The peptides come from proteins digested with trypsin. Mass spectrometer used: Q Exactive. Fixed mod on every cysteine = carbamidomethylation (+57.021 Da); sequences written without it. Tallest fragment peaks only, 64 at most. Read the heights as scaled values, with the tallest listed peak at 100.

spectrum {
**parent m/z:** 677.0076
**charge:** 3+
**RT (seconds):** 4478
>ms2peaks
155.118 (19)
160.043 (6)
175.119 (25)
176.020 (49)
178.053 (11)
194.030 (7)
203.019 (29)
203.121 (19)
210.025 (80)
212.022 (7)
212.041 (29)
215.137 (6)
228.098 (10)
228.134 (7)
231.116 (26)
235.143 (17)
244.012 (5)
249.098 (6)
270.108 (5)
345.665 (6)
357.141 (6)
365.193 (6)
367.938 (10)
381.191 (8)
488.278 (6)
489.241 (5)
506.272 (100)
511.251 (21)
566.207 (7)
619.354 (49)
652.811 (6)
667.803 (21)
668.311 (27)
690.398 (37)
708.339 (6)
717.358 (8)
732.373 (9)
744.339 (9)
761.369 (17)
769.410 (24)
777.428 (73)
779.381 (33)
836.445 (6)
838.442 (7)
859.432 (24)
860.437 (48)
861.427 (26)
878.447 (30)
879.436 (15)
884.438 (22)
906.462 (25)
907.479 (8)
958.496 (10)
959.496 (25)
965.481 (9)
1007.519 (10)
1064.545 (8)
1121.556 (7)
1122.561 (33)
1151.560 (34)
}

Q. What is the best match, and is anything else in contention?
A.
* QHVQQSAVSGTESALPYAR [firm, 99%]

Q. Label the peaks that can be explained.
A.
y(1): 175.12
y(4): 506.27
y(5): 619.35
y(6): 690.40
y(7): 777.43
y(8): 906.46
y(9): 1007.52
y(10): 1064.55
y(11): 1151.56
b(3): 365.19
b(6): 708.34
b(7): 779.38
b(8): 878.45
b(9): 965.48
y(4)-NH3: 489.24
b(2)-NH3: 249.10
b(6)-H2O++: 345.67
b(7)-H2O: 761.37
b(7)-H2O++: 381.19
b(8)-H2O: 860.44
b(8)-NH3: 861.43
internal VQ: 228.13

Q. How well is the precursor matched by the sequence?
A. Since the calculated m/z is 677.0081, the error works out to -0.7 ppm.